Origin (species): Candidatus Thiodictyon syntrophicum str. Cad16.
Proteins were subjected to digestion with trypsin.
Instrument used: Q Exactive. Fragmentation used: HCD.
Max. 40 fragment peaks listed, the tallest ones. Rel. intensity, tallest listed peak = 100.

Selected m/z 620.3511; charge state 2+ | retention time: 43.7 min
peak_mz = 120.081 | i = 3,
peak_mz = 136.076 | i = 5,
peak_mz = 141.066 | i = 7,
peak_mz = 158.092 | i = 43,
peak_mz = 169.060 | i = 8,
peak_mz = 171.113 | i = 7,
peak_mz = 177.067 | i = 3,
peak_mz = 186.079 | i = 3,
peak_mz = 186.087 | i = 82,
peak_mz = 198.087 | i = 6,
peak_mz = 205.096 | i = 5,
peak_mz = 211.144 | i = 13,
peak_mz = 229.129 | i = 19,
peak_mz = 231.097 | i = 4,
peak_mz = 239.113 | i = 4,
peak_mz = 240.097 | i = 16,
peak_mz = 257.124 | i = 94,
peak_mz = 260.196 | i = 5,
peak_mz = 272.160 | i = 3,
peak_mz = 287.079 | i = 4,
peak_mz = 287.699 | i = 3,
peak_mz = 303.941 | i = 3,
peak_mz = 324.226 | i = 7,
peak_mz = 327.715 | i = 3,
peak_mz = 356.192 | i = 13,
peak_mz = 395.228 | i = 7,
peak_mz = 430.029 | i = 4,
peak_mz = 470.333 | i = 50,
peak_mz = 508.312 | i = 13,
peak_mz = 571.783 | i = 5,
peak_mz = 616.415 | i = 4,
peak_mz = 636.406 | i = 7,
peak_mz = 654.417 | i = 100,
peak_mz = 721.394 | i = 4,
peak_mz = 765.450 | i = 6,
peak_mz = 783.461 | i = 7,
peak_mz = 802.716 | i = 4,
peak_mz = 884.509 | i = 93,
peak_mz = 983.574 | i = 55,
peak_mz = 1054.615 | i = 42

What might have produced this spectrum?
1. NAAVTEPSPLLK | 0.99

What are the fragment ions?
654.417  y(6)
257.124  b(3)
884.509  y(8)
186.087  b(2)
983.574  y(9)
470.333  y(4)
158.092  a(2)
1054.615  y(10)
229.129  a(3)
240.097  b(3)-NH3
356.192  b(4)
508.312  PSPLL internal
211.144  PL internal
169.060  b(2)-NH3
395.228  PSPL internal
324.226  PLL internal
783.461  y(7)
636.406  y(6)-H2O
171.113  AV internal
765.450  y(7)-H2O
260.196  y(2)
239.113  b(3)-H2O
231.097  TE internal
272.160  AVT internal
327.715  y(6)^2+

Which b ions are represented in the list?
b2, b3 and b4.

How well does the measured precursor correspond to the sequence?
The m/z should be 620.3508 in theory, so the error is +0.5 ppm.

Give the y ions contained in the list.
y2, y4, y6, y7, y8, y9 and y10.

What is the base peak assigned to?
m/z 654.417 is labelled y(6), which refers to the last 6 residues (PSPLLK), charge 1+.